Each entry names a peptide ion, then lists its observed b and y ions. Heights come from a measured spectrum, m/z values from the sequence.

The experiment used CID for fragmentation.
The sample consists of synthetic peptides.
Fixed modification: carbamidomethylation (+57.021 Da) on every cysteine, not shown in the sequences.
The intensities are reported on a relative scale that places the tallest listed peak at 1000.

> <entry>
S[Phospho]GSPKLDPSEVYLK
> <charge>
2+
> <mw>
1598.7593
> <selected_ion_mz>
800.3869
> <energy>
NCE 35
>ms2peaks
> {260.197, 30} y2
> {312.059, 20} b3
> {423.260, 110} y3
> {522.329, 90} y4
> {537.207, 30} b5
> {539.726, 10} b10 2+
> {589.260, 30} b11 2+
> {596.335, 30} y10 2+
> {644.861, 1000} y11 2+
> {650.291, 40} b6
> {651.371, 20} y5
> {670.792, 50} b12 2+
> {727.334, 10} b13 2+
> {738.403, 20} y6
> {765.318, 370} b7
> {835.456, 750} y7
> {950.483, 130} y8
> {1063.567, 180} y9
> {1078.445, 60} b10
> {1177.514, 100} b11
> {1288.715, 50} y11
> {1340.577, 40} b12
> {1453.661, 50} b13
END

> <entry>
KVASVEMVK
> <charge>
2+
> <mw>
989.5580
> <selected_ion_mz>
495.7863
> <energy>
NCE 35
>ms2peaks
> {147.113, 40} y1
> {228.171, 70} b2
> {243.158, 10} b5 2+
> {246.181, 20} y2
> {299.208, 30} b3
> {303.170, 20} y5 2+
> {373.199, 30} b7 2+
> {377.222, 100} y3
> {386.240, 20} b4
> {422.733, 30} b8 2+
> {431.739, 40} y8 2+
> {485.308, 30} b5
> {506.264, 40} y4
> {605.333, 50} y5
> {614.351, 60} b6
> {692.365, 150} y6
> {745.391, 80} b7
> {763.402, 1000} y7
> {844.460, 230} b8
> {862.470, 770} y8
END

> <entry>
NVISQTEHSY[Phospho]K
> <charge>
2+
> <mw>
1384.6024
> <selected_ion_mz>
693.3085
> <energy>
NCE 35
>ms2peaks
> {214.119, 90} b2
> {327.203, 160} b3
> {372.142, 10} y5 2+
> {390.142, 60} y2
> {414.235, 20} b4
> {477.174, 180} y3
> {486.695, 30} y7 2+
> {530.211, 120} y8 2+
> {542.293, 10} b5
> {586.753, 1000} y9 2+
> {614.233, 180} y4
> {620.256, 30} b10 2+
> {636.287, 140} y10 2+
> {643.341, 50} b6
> {743.276, 30} y5
> {772.384, 30} b7
> {844.324, 220} y6
> {909.442, 130} b8
> {972.382, 10} y7
> {996.474, 70} b9
> {1059.414, 840} y8
> {1172.498, 450} y9
> {1239.504, 70} b10
END

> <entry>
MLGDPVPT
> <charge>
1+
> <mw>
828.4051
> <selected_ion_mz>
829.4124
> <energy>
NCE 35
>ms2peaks
> {413.239, 80} y4
> {417.180, 100} b4
> {514.233, 30} b5
> {585.288, 50} y6
> {613.301, 1000} b6
> {698.372, 10} y7
> {710.354, 250} b7
END

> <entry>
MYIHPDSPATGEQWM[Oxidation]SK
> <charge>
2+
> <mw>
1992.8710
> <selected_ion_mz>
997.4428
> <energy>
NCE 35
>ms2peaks
> {381.180, 15} y3
> {545.254, 333} b4
> {567.260, 30} y4
> {695.318, 45} y5
> {725.319, 61} y13 2+
> {757.334, 212} b6
> {793.849, 258} y14 2+
> {844.366, 91} b7
> {850.391, 76} y15 2+
> {881.382, 91} y7
> {924.390, 15} b16 2+
> {931.923, 15} y16 2+
> {982.430, 61} y8
> {1012.456, 45} b9
> {1053.467, 15} y9
> {1113.503, 45} b10
> {1150.520, 167} y10
> {1237.552, 303} y11
> {1299.567, 106} b12
> {1352.579, 76} y12
> {1427.626, 76} b13
> {1449.631, 1000} y13
> {1586.690, 30} y14
> {1613.705, 45} b14
> {1760.741, 30} b15
END

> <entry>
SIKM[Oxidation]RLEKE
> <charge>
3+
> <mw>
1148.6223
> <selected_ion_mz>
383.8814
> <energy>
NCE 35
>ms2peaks
> {148.060, 100} y1
> {201.123, 125} b2
> {276.155, 25} y2
> {329.218, 25} b3
> {373.223, 50} b6 2+
> {411.213, 125} y6 2+
> {437.744, 75} b7 2+
> {475.260, 1000} y7 2+
> {476.254, 400} b4
> {501.792, 350} b8 2+
> {531.802, 50} y8 2+
> {674.383, 25} y5
END

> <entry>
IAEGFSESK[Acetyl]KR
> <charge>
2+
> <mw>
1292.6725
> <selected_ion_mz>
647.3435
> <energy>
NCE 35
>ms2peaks
> {185.128, 10} b2
> {303.214, 60} y2
> {314.171, 20} b3
> {371.193, 40} b4
> {388.717, 60} y6 2+
> {462.251, 70} y7 2+
> {473.319, 150} y3
> {490.762, 790} y8 2+
> {496.240, 30} b9 2+
> {518.261, 60} b5
> {555.283, 1000} y9 2+
> {560.352, 370} y4
> {590.801, 750} y10 2+
> {605.293, 20} b6
> {689.394, 240} y5
> {734.336, 30} b7
> {776.426, 760} y6
> {923.495, 200} y7
> {980.516, 370} y8
> {991.473, 30} b9
> {1109.559, 210} y9
> {1119.568, 50} b10
> {1180.596, 30} y10
END